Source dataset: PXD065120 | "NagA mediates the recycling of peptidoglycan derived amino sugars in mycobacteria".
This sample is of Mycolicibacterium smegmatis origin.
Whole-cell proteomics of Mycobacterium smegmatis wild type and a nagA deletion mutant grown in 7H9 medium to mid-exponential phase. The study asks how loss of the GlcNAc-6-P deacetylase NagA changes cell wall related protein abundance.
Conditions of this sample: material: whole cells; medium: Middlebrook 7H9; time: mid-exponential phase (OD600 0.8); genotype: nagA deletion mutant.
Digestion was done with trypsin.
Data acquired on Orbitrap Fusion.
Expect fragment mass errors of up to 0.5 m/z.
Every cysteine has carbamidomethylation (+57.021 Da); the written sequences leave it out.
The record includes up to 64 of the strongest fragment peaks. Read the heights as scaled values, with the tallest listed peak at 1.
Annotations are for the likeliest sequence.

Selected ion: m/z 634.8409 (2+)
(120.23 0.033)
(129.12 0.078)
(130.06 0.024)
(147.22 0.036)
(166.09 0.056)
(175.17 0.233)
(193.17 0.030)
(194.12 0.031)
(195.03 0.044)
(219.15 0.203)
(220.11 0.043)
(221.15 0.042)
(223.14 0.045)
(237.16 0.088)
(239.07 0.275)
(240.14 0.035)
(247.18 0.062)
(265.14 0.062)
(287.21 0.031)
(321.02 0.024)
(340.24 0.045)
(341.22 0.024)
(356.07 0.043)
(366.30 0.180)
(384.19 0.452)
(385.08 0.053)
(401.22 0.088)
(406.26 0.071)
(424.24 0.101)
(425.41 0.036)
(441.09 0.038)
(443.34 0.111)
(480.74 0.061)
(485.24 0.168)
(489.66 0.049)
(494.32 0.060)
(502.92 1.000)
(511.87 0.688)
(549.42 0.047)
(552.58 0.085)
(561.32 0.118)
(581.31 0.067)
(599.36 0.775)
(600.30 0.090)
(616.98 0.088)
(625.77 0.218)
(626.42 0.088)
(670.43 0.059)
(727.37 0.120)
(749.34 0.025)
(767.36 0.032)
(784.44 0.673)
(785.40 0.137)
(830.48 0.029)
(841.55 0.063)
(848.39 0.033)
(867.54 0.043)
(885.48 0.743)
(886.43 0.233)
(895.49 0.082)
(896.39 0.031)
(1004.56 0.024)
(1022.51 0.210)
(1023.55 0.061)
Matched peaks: [(175.17, "y1"), (401.22, "y3"), (599.36, "y5"), (727.37, "y6"), (784.44, "y7"), (885.48, "y8"), (443.34, "y8++"), (1022.51, "y9"), (511.87, "y9++"), (561.32, "y10++"), (247.18, "b2"), (384.19, "b3"), (485.24, "b4"), (670.43, "b6"), (287.21, "y2-NH3"), (581.31, "y5-H2O"), (867.54, "y8-H2O"), (1004.56, "y9-H2O"), (502.92, "y9-H2O++"), (366.30, "b3-H2O"), (749.34, "b7-H2O"), (219.15, "a2"), (625.77, "prec-H2O++"), (385.08, "b3 iso1"), (600.30, "y5 iso1"), (785.40, "y7 iso1"), (886.43, "y8 iso1"), (1023.55, "y9 iso1")]
Top hit: FVHTGKPTPER 0.99
Elemental formula: C57H89N17O16
Matched intensity: 77%
Bonds covered: 8 of 10
Protein match: Acyl-CoA synthase (MSMEG_5114, A0R2H4)
Position in protein: 200-210
Organism: Mycolicibacterium smegmatis
Neutral mass: 1267.667 Da
Residues the ladder does not order: P7-T8, P9-E10